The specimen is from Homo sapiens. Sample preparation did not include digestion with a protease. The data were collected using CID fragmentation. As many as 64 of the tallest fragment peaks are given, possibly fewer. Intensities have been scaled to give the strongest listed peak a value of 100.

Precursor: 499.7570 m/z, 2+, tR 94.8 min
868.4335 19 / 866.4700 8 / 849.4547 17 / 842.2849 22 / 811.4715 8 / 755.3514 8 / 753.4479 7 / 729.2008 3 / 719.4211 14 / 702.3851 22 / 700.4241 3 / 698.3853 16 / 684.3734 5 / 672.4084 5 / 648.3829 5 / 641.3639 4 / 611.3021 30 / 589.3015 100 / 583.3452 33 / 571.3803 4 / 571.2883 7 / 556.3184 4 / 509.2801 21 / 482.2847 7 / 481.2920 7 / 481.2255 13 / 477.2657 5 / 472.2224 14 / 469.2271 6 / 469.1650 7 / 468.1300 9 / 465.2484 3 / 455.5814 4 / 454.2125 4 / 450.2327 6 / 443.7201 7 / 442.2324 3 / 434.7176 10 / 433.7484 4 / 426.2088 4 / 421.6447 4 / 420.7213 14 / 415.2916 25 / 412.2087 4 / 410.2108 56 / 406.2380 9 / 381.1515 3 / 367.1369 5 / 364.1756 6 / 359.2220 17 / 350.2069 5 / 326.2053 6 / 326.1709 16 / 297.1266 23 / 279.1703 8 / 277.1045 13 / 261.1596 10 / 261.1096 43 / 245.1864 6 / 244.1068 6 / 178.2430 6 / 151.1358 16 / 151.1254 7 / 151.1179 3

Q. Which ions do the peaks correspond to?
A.
| m/z | ion |
|---|---|
| 297.1266 | y_2 |
| 410.2108 | y_3 |
| 509.2801 | y_4 |
| 589.3015 | b_6 |
| 702.3851 | b_7 |
| 849.4547 | b_8 |
| 472.2224 | b_5-18 |
| 571.2883 | b_6-18 |
| 684.3734 | b_7-18 |

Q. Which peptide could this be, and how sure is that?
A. SMASLVIFM
Confidence in the match: confident
Further peaks fit a co-eluting peptide: ALIEGVGILL/2 at m/z 499.32, with y_2 245.1864, y_4 415.2916, y_6 571.3803, b_6 583.3452, y_7 700.4241, b_8 753.4479